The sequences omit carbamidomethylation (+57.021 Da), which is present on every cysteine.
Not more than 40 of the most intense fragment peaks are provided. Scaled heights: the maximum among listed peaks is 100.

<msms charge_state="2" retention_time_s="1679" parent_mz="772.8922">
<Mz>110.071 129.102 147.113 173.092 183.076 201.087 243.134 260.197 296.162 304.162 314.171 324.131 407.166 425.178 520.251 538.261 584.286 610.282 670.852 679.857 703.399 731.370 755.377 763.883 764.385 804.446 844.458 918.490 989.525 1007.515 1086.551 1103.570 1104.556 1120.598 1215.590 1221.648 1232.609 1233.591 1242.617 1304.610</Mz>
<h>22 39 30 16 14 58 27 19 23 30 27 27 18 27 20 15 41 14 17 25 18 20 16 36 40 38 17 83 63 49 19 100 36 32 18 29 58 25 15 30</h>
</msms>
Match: AN(deam)HTIYINNLNEK
Confidence in the match: probable, 95%
Modifications: deamidation on N2
Chemical formula: C67H105N19O23
Error: +4.4 ppm
Measured neutral mass: 1543.770 Da
Identified fragments:
  1103.570 y(9)-NH3
  1007.515 y(8)
  764.385 parent-H2O++ 13C
  129.102 y(1)-H2O
  763.883 parent-H2O++
  1120.598 y(9)
  147.113 y(1)
  1221.648 y(10)
  425.178 b(4)
  324.131 b(3)
  679.857 y(11)++
  110.071 imm. H
  731.370 y(6)
  520.251 b(5)-H2O
  407.166 b(4)-H2O
  670.852 y(11)-H2O++
  844.458 y(7)
  538.261 b(5)

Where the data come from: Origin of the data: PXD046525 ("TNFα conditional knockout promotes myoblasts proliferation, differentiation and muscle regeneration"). Sample: Mus musculus. Sample conditions: material: primary myoblasts; genotype: floxed control (Tnf flox); time: 2 days differentiation; extract: nuclear protein fraction. The proteins underwent trypsin digestion. Setup: Orbitrap Exploris 480, HCD.